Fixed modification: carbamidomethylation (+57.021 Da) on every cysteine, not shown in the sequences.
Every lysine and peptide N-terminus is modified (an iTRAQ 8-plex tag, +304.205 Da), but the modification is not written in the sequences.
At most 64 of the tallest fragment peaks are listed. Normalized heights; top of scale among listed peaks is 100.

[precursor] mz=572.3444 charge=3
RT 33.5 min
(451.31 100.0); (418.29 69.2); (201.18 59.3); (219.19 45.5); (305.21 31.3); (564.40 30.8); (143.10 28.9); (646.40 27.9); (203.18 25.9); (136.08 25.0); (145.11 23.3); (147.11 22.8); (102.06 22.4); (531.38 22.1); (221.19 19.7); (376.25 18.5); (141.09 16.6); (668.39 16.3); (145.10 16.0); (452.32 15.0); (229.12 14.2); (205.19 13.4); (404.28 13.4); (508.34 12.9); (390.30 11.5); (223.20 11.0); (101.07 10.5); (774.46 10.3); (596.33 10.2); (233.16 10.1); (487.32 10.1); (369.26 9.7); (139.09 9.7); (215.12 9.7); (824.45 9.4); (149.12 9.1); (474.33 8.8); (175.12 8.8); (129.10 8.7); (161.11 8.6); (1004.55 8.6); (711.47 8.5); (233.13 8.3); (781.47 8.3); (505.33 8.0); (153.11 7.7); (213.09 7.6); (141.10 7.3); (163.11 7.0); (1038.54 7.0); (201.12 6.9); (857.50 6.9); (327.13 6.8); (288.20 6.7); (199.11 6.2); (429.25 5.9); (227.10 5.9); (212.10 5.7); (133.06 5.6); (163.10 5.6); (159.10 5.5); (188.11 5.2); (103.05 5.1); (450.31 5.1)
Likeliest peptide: ILDQTEFIK, 99%
Modifications: only the fixed ones
Precursor error: -0.7 ppm
Backbone bonds with an ion: 7 of 8
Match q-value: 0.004
Taxon: Microcystis aeruginosa
Measured neutral mass: 1714.011 Da
Peak identities: y1 at 451.31; y2 at 564.40; y3 at 711.47; b1 at 418.29; b2 at 531.38; b3 at 646.40; b4 at 774.46; b6 at 1004.55; b5-H2O at 857.50; a1 at 390.30; immonium Q at 101.07; immonium E at 102.06; tag ion at 305.21

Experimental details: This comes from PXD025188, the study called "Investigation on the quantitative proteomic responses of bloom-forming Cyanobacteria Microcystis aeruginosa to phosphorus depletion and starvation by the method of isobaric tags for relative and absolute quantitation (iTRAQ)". organism=Microcystis aeruginosa. Recorded for this sample: strain: FACHB-905; material: cells; medium: BG-11 with varied phosphorus; time: 7 days; mixed conditions: phosphorus 5.4 mg/L (2 replicates), 0.054 mg/L (3 replicates), 0 mg/L (3 replicates); fraction: SCX fraction 6. The peptides come from proteins digested with trypsin. The fragmentation method was HCD, and the measurements were made on Q Exactive HF.